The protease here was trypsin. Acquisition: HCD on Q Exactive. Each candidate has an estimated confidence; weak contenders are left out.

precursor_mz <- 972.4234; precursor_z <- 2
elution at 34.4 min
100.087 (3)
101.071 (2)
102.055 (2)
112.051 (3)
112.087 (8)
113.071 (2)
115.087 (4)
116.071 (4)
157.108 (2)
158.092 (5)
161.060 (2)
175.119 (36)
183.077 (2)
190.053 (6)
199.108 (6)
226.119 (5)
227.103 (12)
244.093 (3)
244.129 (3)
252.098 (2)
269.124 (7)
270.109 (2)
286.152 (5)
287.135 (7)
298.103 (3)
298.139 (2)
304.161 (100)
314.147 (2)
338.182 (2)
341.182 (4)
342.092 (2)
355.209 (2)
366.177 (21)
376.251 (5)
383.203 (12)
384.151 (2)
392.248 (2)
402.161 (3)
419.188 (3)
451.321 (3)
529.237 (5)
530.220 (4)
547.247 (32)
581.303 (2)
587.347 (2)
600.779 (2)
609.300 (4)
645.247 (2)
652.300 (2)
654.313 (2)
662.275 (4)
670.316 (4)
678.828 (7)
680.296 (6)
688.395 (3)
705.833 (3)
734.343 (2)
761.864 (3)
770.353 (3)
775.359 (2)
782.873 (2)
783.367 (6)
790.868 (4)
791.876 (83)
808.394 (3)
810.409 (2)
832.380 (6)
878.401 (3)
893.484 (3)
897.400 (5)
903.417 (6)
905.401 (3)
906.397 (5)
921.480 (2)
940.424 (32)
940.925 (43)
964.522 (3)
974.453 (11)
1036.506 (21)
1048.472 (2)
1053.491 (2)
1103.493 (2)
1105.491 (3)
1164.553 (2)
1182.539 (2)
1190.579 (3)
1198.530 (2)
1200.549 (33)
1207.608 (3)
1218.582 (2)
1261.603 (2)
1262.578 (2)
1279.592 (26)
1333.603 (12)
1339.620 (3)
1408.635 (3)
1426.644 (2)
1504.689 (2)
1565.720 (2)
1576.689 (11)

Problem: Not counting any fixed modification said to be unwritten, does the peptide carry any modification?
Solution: Affirmative: acetylation on the N-terminus and oxidation on M1.

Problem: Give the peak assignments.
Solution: y1 175.119, y2 304.161, y3 419.188, y4 547.247, y5 662.275, y6 775.359, y7 832.380, y8 903.417, y9 974.453, y10 1103.493, y11 1200.549, y11²⁺ 600.779, y12²⁺ 678.828, y14²⁺ 791.876, b1 190.053, y1-H2O 157.108, y1-NH3 158.092, y2-H2O 286.152, y2-NH3 287.135, y3-NH3 402.161, y4-H2O 529.237, y4-NH3 530.220, y5-NH3 645.247, y11-H2O 1182.539, y12-NH3 1339.620, y12-NH3²⁺ 670.316, y13-H2O²⁺ 734.343, y14-NH3 1565.720, y14-H2O²⁺ 782.873, y14-NH3²⁺ 783.367, b2-CH4SO 183.077, b3-CH4SO 298.103, b6-CH4SO 680.296, b8-CH4SO 906.397, b10-CH4SO 1048.472, b11-CH4SO 1105.491, b12-CH4SO 1218.582, b13-CH4SO 1333.603, b15-CH4SO 1576.689, p-CH4SO²⁺ 940.424, PE-CO internal 199.108, PE internal 227.103, DQ internal 244.093, GDP internal 270.109, PEA internal 298.139, PER internal 383.203, PERPE internal 609.300, imm(Q) 101.071, imm(E) 102.055, imm(R-NH3) 112.087, p-CH4SO²⁺+i 940.925

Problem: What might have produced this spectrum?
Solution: (+42.01)-M(+15.99)GDPERPEAAGLDQDER
Assignment confidence: confident, 99%